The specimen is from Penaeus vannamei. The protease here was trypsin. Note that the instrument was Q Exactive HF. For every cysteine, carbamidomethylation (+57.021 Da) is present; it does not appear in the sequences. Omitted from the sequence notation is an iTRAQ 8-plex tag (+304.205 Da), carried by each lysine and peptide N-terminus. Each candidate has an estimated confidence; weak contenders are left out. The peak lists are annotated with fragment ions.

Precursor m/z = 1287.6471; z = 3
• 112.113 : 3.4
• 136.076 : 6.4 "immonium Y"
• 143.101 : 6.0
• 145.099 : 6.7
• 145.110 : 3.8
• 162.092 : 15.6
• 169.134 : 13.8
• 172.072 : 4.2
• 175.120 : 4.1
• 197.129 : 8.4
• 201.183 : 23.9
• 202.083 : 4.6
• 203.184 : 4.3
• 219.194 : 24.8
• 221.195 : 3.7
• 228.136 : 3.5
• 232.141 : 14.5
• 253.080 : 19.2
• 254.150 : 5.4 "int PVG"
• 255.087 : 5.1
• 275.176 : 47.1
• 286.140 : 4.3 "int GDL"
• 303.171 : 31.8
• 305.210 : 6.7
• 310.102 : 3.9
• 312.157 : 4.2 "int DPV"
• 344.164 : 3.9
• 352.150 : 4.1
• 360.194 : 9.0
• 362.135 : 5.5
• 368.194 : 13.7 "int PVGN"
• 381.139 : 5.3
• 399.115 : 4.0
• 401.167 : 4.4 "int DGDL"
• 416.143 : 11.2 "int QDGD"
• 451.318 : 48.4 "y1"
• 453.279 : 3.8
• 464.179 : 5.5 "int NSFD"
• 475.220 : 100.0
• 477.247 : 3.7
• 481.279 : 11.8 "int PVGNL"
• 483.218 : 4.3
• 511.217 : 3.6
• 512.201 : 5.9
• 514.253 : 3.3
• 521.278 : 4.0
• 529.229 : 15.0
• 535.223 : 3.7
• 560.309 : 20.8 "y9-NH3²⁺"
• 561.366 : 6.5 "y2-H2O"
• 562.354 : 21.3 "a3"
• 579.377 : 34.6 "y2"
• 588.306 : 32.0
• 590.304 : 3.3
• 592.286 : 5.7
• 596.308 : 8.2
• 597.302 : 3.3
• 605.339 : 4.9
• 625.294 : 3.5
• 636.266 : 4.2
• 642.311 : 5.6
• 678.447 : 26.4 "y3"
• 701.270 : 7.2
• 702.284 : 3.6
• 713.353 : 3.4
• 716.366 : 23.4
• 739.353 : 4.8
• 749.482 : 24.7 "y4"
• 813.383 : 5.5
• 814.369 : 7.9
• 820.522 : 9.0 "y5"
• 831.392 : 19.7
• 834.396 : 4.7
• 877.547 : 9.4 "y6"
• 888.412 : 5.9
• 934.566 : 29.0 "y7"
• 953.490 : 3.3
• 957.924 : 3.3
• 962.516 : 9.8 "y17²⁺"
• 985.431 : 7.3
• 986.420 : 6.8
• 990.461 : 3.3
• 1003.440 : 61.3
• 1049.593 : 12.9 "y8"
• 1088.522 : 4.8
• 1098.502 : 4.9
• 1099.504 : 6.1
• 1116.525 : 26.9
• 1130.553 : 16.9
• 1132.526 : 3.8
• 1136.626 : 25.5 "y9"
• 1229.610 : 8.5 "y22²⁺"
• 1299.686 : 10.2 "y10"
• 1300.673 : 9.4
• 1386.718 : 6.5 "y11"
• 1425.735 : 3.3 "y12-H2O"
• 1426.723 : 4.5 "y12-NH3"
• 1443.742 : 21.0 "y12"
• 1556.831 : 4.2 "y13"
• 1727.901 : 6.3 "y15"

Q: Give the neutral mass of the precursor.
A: First m/z − 1.00728, then × 3: 3859.919 Da.

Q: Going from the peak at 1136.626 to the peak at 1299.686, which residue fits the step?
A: Delta = 163.060; match: tyrosine (Y) (residue mass 163.063).

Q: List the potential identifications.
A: GDIQDGDLLATANSFDPVGNLGSYSDGGAAVQK [99%]

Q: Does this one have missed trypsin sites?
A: It has none.

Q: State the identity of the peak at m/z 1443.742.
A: Assignment for m/z 1443.742: y12, i.e. the last 12 residues (GSYSDGGAAVQK), charge 1+.

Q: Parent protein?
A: Hemocyanin (A0A1Y0DT76), residues 37 to 69; number of other genes with the same peptide: 3.